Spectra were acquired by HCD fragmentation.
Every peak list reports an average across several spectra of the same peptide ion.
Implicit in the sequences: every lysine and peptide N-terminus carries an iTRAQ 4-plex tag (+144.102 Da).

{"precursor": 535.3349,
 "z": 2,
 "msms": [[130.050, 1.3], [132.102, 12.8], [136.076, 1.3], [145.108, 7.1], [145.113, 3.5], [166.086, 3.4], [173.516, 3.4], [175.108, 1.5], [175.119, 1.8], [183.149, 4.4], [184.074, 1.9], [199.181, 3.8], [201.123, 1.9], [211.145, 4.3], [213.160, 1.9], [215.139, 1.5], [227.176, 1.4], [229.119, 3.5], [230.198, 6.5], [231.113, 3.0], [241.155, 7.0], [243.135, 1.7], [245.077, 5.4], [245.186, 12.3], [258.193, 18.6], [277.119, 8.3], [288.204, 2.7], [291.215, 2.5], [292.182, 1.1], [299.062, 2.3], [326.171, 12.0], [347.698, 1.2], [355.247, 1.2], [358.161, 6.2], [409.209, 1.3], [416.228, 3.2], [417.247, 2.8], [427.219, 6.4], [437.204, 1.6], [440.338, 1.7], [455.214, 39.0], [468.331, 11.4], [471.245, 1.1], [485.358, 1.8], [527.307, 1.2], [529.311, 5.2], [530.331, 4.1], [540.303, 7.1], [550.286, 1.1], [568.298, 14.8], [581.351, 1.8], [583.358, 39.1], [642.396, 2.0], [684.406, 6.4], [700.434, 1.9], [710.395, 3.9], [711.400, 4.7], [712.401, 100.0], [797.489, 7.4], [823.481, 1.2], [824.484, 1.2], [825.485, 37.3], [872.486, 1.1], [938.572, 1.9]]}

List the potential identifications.
IPLDELII
Match probability: 0.99
Next best: none found

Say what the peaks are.
y(1)+ 132.102, whole tag 145.108, PL-CO internal 183.149, LD-CO internal 201.123, PL internal 211.145, EL-CO internal 215.139, y(2)-H2O+ 227.176, LD internal 229.119, a(1)+ 230.198, EL internal 243.135, DE internal 245.077, y(2)+ 245.186, b(1)+ 258.193, PLD internal 326.171, b(2)+ 355.247, LDE internal 358.161, a(3)+ 440.338, PLDE internal 455.214, b(3)+ 468.331, LDEL internal 471.245, PLDEL internal 568.298, b(4)+ 583.358, a(5)+ 684.406, b(5)+ 712.401, a(6)+ 797.489, b(6)+ 825.485, b(7)+ 938.572